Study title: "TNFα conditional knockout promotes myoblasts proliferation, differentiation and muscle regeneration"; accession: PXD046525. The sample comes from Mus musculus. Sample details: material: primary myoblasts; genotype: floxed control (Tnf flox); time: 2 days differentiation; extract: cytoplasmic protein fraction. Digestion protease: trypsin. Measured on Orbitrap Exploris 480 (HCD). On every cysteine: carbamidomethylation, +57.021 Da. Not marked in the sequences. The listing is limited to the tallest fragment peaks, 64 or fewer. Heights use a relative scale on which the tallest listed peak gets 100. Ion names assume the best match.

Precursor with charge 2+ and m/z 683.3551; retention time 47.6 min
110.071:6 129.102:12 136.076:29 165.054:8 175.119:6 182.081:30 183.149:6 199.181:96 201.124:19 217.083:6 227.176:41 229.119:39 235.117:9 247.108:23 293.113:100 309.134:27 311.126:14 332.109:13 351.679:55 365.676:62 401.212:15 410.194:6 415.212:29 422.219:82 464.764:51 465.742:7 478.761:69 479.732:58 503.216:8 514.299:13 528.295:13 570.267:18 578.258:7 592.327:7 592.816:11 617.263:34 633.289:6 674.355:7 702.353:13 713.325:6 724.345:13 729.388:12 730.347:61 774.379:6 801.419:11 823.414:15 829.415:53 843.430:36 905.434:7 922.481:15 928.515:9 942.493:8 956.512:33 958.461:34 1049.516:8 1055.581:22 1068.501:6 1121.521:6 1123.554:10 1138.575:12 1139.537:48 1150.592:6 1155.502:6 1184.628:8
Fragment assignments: 110.071 (Imm-H), 136.076 (Imm-Y), 182.081 (y1+), 199.181 (a2+), 201.124 (VE-CO internal), 227.176 (b2+), 229.119 (VE internal), 293.113 (y2-H2O+), 311.126 (y2+), 410.194 (y3+), 422.219 (b7++), 478.761 (b8++), 503.216 (PHMH internal), 528.295 (b9++), 570.267 (y9++), 592.327 (b5+), 592.816 (b10++), 617.263 (PHMHN internal), 674.355 (precursor-H2O++), 729.388 (b6+), 730.347 (PHMHNI internal), 774.379 (y6+), 843.430 (b7+), 928.515 (a8+), 956.512 (b8+), 1055.581 (b9+), 1121.521 (y9-H2O+), 1139.537 (y9+), 1184.628 (b10+)
Best match: LLPHMHNIVEY
Confidence in the match: 99%
Could also be: -
Formula: C63H96N16O16S; Precursor error: +3.3 ppm; Share of listed intensity explained: 58%; Bond coverage: 7 of 10; Species: Mus musculus; Measured neutral mass: 1364.696 Da; Peptide ends: one end was not made by the enzyme